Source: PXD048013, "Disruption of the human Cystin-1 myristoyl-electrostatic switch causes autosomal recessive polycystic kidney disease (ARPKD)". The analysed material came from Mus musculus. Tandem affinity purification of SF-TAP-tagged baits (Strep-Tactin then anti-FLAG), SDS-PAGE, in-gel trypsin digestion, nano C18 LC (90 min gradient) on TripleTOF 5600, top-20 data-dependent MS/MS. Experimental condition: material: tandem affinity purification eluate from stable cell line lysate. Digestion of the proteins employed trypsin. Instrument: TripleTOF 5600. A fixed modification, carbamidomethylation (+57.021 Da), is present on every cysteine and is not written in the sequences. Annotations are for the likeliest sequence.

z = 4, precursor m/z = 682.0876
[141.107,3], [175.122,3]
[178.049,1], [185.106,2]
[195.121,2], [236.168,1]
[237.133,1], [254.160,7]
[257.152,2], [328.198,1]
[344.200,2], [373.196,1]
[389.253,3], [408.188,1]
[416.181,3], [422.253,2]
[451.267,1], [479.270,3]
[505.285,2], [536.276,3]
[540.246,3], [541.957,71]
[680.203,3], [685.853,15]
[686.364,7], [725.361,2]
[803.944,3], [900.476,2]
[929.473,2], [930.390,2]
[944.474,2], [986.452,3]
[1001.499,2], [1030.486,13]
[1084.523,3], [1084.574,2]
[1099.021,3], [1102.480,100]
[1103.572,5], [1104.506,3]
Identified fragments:
* 175.122 = y1
* 389.253 = y3
* 685.853 = y13^2+
* 541.957 = y15^3+
* 1084.523 = y20^2+
* 1102.480 = b11
* 1104.506 = b22^2+
* 540.246 = b6-H2O
* 254.160 = internal PR
* 422.253 = internal PRPA
Suggested sequence: TAAGQEESGRDPRPATPSGGREETLR (prob. 60%)
Precursor neutral mass: 2724.321 Da